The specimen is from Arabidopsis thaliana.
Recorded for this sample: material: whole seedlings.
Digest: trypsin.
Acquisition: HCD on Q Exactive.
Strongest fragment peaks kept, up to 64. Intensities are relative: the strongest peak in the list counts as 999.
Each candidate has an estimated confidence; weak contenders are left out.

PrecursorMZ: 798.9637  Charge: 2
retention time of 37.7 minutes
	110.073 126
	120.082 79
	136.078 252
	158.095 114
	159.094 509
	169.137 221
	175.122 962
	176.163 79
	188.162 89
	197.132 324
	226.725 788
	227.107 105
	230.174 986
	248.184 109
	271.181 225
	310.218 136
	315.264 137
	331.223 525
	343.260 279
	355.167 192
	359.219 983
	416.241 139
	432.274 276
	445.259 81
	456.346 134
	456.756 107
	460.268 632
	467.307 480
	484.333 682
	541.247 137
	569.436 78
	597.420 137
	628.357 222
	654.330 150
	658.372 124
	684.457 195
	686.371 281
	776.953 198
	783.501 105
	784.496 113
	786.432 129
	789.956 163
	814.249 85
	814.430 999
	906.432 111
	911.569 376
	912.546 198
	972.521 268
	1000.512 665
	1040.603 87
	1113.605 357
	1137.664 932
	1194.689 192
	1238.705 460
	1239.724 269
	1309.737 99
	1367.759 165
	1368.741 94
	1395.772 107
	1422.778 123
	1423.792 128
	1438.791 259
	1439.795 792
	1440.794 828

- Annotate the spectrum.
  175.122 [y(1)+], 484.333 [y(4)+], 597.420 [y(5)+], 783.501 [y(6)+], 911.569 [y(7)+], 1040.603 [y(8)+], 1137.664 [y(9)+], 1238.705 [y(10)+], 359.219 [b(1)+], 460.268 [b(2)+], 686.371 [b(4)+], 814.430 [b(5)+], 1000.512 [b(6)+], 1113.605 [b(7)+], 1309.737 [b(9)+], 158.095 [y(1)-NH3+], 271.181 [y(2)-NH3+], 467.307 [y(4)-NH3+], 331.223 [a(1)+], 432.274 [a(2)+], 658.372 [a(4)+], 786.432 [a(5)+], 972.521 [a(6)+], 789.956 [prec-H2O++], 169.137 [PV-CO internal], 197.132 [PV internal], 227.107 [PE internal], 310.218 [IPV internal], 355.167 [PEQ internal], 541.247 [PEQW internal], 654.330 [PEQWI internal], 159.094 [immonium W], 230.174 [cleaved tag], 1239.724 [y(10)+ M+1]

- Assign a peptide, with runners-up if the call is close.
  (+229.16)-ETPEQWIPVLR
Confidence in the match: 99%

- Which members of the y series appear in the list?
  y1, y4, y5, y6, y7, y8, y9 and y10.